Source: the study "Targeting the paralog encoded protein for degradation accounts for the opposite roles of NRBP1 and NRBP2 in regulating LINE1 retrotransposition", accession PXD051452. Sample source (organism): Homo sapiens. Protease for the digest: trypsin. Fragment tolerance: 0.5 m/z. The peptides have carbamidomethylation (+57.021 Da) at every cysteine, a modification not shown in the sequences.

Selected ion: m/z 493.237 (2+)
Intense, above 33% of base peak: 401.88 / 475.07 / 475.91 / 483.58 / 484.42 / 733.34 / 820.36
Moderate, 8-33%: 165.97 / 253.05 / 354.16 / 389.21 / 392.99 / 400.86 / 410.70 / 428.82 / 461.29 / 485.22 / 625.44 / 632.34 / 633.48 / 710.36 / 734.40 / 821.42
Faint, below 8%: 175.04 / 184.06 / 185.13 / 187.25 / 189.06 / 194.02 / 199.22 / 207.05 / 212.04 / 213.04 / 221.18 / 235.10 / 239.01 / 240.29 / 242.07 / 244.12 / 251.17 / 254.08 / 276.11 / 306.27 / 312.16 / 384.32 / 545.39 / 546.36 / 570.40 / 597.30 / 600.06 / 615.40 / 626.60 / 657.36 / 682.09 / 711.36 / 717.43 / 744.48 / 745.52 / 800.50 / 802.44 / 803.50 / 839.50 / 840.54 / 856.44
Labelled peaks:
y1 165.97
y2 253.05
y3 354.16
y5 597.30
y6 710.36
b2 276.11
b3 389.21
b5 632.34
b6 733.34
b7 820.36
y2-H2O 235.10
b5-NH3 615.40
b7-H2O 802.44
b7^2+ or y7-H2O^2+ 410.70
p-H2O^2+ 484.42
b5 isotope 633.48
y6 isotope 711.36
b6 isotope 734.40
Match: M[Oxidation]KLNETSF
Conf.: 0.99
PTMs: oxidation on M1; Molecular formula: C42H68N10O15S; Monoisotopic mass: 984.4586 Da; Share of listed intensity explained: 45%; Backbone bonds with an ion: 5 of 7; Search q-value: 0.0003; From protein: SH3KBP1-binding protein 1 (SHKBP1, Q8TBC3); Protein's organism: Homo sapiens; Stretches of unproven order: M1-K2, N4-E5